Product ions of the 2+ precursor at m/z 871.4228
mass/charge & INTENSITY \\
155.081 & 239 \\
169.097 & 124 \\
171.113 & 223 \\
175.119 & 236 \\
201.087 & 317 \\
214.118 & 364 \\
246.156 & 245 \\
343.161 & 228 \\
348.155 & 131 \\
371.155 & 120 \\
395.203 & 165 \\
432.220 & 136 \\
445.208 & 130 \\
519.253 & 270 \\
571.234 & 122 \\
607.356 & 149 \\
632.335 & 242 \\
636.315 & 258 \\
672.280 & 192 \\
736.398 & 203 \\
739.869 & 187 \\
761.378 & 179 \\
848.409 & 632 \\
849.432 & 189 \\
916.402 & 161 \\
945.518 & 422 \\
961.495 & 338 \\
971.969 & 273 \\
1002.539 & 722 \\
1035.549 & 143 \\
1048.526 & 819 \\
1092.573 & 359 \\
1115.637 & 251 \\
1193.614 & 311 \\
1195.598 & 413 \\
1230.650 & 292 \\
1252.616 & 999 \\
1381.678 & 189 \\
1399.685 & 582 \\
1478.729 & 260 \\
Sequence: AAAEFGFSLSELSGEAR (99%)
PTMs: none | Precursor mass error: -0.5 ppm | Intensity explained: 53% | Bond coverage: 13 of 16 | Source protein: DNA-binding protein, H-NS family (SPO0367, Q5LXF9) | Residues: 42-58 | Neutral mass: 1740.831 Da
Fragment annotation:
| m/z | ion |
|---|---|
| 1252.616 | y12 |
| 1048.526 | y10 |
| 848.409 | y8 |
| 1399.685 | y13 |
| 1195.598 | y11 |
| 214.118 | b3 |
| 961.495 | y9 |
| 201.087 | internal AE |
| 519.253 | y5 |
| 246.156 | y2 |
| 632.335 | y6 |
| 175.119 | y1 |
| 343.161 | b4 |
| 1381.678 | y13-18 |
| 761.378 | y7 |
| 432.220 | y4 |
| 348.155 | internal AEF |

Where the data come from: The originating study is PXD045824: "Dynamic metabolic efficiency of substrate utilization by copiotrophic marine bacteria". Organisms in this study: Alteromonas macleodii and Ruegeria pomeroyi DSS-3. Recorded for this sample: strain: DSS-3; material: cells; medium: acetate. Protease used: trypsin. Acquired on Orbitrap Fusion.